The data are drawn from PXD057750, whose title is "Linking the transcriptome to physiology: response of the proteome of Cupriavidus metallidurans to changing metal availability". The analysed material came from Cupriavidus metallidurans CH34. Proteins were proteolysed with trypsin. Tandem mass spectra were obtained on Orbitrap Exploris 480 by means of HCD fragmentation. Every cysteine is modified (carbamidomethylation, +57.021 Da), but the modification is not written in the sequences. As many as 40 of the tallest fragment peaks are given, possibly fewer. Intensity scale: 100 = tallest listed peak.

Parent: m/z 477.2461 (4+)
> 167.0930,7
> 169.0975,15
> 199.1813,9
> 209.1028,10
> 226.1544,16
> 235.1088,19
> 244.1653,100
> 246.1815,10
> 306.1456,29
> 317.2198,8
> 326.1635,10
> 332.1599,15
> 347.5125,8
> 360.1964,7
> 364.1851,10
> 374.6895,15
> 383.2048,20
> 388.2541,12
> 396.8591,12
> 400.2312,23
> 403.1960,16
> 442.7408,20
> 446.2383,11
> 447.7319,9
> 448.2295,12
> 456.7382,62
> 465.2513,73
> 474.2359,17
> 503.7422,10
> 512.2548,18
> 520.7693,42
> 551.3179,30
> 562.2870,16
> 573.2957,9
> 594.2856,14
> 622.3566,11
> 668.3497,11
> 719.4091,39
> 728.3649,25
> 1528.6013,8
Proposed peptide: KRDPNGPFQM(ox)PAYAAVK
How sure: high
PTMs: oxidation on M10; Calculated monoisotopic mass: 1904.9567 Da; Error: -0.7 ppm; Bonds covered: 11 of 16; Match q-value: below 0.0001; Protein match: Leucine/isoleucine/valine transporter subunit, periplasmic-binding component of ABC superfamily (livK1, Q1LKG9); Protein's organism: Cupriavidus metallidurans; Neutral mass: 1904.955 Da
Assigned peaks: 246.1815 (y2) | 317.2198 (y3) | 388.2541 (y4) | 551.3179 (y5) | 622.3566 (y6) | 719.4091 (y7) | 400.2312 (b3) | 668.3497 (b6) | 383.2048 (b7 2+) | 456.7382 (b8 2+) | 520.7693 (b9 2+) | 347.5125 (b9 3+) | 594.2856 (b10 2+) | 326.1635 (b6-NH3 2+) | 374.6895 (b7-NH3 2+) | 447.7319 (b8-H2O 2+) | 448.2295 (b8-NH3 2+) | 512.2548 (b9-NH3 2+) | 169.0975 (internal PA) | 235.1088 (internal AY) | 306.1456 (internal AYA) | 332.1599 (internal PAY) | 403.1960 (internal PAYA) | 474.2359 (internal PAYAA)